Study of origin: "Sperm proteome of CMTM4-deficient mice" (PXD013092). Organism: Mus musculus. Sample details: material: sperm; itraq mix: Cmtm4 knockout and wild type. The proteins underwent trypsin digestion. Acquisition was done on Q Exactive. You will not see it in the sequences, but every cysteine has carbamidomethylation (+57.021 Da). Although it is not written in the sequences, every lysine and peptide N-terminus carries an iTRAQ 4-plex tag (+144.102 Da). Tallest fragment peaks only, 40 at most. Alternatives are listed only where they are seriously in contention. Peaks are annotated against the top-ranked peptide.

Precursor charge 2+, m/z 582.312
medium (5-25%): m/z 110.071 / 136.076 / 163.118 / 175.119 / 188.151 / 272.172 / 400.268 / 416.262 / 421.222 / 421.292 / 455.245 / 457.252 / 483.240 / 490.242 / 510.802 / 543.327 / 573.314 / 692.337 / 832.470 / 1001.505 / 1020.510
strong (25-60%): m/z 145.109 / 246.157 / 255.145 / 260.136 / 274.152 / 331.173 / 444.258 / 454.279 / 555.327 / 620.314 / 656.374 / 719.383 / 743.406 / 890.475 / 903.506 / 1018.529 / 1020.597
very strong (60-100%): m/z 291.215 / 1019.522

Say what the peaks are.
136.076 immonium Y, 145.109 tag ion, 246.157 a1+, 274.152 b1+, 291.215 y1+, 421.222 b2+, 454.279 y2+, 490.242 b3-H2O+, 555.327 y3+, 573.314 parent-H2O++, 656.374 y4+, 692.337 b5-H2O+, 743.406 y5+, 890.475 y6+

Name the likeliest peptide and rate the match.
EFSTTYK [99%]